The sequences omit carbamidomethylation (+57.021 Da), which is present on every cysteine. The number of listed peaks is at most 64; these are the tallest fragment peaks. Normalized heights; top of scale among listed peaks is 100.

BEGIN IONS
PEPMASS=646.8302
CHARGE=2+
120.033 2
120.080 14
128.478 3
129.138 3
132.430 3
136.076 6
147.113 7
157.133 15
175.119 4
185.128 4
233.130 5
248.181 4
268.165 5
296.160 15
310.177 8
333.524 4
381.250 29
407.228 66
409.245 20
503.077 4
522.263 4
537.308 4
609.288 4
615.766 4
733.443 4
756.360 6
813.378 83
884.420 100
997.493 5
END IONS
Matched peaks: 120.080 imm(F), 136.076 imm(Y), 147.113 y1+, 157.133 internal-LA-CO, 185.128 internal-LA, 268.165 a3+, 296.160 b3+, 310.177 y2+, 381.250 a4+, 407.228 y3+, 409.245 b4+, 522.263 y4+, 537.308 b6+, 609.288 y5+, 756.360 y6+, 813.378 y7+, 884.420 y8+, 997.493 y9+
Possible peptides:
1) [-17.0265]-QLAIAGFSDPYK (prob. 0.99)
Mods: cyclisation to pyroglutamate on the N-terminus
Mass error: +0.8 ppm
Backbone bonds with an ion: 9 of 11
Precursor neutral mass: 1291.646 Da
Residues whose order the peaks leave open: Q1-A3

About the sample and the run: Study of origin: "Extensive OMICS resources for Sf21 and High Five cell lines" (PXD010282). Organisms in this study: Spodoptera frugiperda and Trichoplusia ni. Proteolysis was carried out with trypsin. Fragment m/z values are singly charged equivalents where a charge could be assigned, and as recorded otherwise.